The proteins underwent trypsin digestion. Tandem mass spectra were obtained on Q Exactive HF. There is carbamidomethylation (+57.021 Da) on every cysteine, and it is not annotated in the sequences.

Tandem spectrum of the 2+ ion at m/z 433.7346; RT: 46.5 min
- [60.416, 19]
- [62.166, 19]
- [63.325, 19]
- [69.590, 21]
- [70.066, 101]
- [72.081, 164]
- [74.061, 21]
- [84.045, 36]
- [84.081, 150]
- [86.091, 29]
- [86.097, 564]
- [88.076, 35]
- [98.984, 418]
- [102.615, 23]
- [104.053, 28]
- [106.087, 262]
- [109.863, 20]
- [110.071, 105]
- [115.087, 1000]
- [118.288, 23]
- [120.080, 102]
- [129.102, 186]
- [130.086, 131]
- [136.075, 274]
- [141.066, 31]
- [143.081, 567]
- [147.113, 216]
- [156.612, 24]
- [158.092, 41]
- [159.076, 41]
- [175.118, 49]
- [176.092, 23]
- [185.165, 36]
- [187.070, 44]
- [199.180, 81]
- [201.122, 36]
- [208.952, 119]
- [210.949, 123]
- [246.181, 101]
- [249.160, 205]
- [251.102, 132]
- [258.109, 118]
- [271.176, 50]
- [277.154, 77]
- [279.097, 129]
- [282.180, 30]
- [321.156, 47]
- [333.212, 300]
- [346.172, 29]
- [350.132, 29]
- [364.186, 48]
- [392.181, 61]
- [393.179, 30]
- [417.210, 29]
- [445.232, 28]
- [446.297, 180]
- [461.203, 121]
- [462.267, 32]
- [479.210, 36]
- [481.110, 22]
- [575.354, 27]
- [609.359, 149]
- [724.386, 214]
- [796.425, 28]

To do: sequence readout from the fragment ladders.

The uncharged mass of the precursor at m/z 433.7346 (2+) is 865.455 Da.

y ions in order from the C-terminus, measured from water plus a proton (19.018):
y1 147.113: +128.095 = K
y2 246.181: +99.068 = V
y3 333.212: +87.031 = S
y4 446.297: +113.085 = L/I
y5 609.359: +163.062 = Y
y6 724.386: +115.027 = D
Last y -> MH+ (whole peptide): 142.08 = perhaps A + A

Start at 1.007 (a proton) and follow the b series from the N-terminus:
b2 143.081: +142.074 = perhaps A + A
b3 258.109: +115.028 = D

Putting the steps together: <gap 142.074>DYLSVK. This is not a full sequence. L stands for leucine or isoleucine, which have the same mass.

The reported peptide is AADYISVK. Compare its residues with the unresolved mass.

- AA: calculated 142.074, observed 142.074
Its calculated mass is 865.455 Da, and the precursor gives 865.455.

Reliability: very high, 99%
Explained peaks:
V immonium 72.081
K-NH3 immonium 84.081
L/I immonium 86.097
a2+ 115.087
y1-H2O+ 129.102
y1-NH3+ 130.086
Y immonium 136.075
b2+ 143.081
y1+ 147.113
AD-CO internal 159.076
AD internal 187.070
IS internal 201.122
y2+ 246.181
YI-CO internal 249.160
DY-CO internal 251.102
b3+ 258.109
YI internal 277.154
DY internal 279.097
y3+ 333.212
ADY internal 350.132
YIS internal 364.186
DYI internal 392.181
y4+ 446.297
DYIS internal 479.210
y5+ 609.359
y6+ 724.386